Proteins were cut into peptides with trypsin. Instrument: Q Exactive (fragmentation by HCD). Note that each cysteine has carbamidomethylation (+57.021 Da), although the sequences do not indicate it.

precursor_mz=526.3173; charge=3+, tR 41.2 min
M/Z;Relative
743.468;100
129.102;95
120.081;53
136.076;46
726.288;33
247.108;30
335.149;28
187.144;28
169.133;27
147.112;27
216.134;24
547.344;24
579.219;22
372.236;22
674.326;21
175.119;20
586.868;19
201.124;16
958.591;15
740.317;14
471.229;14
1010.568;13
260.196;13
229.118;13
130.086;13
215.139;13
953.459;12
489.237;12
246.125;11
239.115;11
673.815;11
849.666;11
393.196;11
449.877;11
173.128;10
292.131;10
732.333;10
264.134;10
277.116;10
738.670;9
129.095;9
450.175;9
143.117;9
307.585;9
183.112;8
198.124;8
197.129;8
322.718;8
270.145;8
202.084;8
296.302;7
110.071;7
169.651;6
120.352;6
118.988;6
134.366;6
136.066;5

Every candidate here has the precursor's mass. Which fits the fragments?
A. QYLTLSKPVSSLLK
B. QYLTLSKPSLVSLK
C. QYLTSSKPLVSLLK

Answer: A (QYLTLSKPVSSLLK). The matched b and y ions number 9 for A, 7 for B and 5 for C.

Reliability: near certain, 99%
Fragment assignments: y7 = 743.468, y1-H2O = 129.102, Imm-Y = 136.076, y3^2 = 187.144, y1 = 147.112, y5 = 547.344, y7^2 = 372.236, y11^2 = 586.868, y9 = 958.591, y2 = 260.196, y1-NH3 = 130.086, b4-NH3 = 489.237, b2 = 292.131, a2 = 264.134